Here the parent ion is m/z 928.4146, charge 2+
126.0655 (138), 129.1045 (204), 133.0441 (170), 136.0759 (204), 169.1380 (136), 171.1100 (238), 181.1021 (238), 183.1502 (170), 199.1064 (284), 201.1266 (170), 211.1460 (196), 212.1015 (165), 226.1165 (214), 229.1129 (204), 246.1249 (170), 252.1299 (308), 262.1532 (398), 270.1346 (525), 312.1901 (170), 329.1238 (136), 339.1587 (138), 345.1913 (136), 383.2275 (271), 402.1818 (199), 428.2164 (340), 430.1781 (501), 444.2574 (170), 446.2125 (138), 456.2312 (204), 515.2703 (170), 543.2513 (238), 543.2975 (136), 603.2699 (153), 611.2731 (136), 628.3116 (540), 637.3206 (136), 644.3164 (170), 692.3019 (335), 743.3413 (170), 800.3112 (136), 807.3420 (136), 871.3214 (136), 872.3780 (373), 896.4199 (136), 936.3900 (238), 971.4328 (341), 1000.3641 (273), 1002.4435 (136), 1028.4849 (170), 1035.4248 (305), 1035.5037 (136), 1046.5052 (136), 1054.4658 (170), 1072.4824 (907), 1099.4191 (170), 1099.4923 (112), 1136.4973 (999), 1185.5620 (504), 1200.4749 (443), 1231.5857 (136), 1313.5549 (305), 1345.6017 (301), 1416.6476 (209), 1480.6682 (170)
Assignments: {"262.1532": "y_2+", "871.3214": "y_7+", "1000.3641": "y_8+", "1099.4191": "y_9+", "1200.4749": "y_10+", "1313.5549": "y_11+", "211.1460": "b_2+", "312.1901": "b_3+", "383.2275": "b_4+", "543.2513": "b_5+", "692.3019": "y_6-CH4SO+", "183.1502": "a_2+"}
Likeliest peptide: IPTAC[Carbamidomethyl]ITVEDAEM[Oxidation]M[Oxidation]SR [99%]
PTMs: carbamidomethylation on C5, oxidation on M13 and oxidation on M14; Formula: C74H126N20O29S3; Calculated mass: 1854.8162 Da; Bonds covered: 9 of 15; From protein: Carboxypeptidase Q (CPQ, G1T7A8); Position in protein: 229-244; Precursor neutral mass: 1854.815 Da

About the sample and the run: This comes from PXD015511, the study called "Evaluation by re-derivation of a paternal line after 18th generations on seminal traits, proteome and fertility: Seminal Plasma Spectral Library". The specimen is from Oryctolagus cuniculus. The study asks whether 18 generations of selection for daily weight gain in a paternal rabbit line changed semen traits, the seminal plasma and sperm proteome, and fertility, by comparing two groups re-derived from vitrified embryos. These runs form a spectral library: a pool of seminal plasma from both groups, split into gel slices and run in data-dependent mode to support later SWATH quantification. The proteins had been digested by trypsin. Instrument | TripleTOF 5600.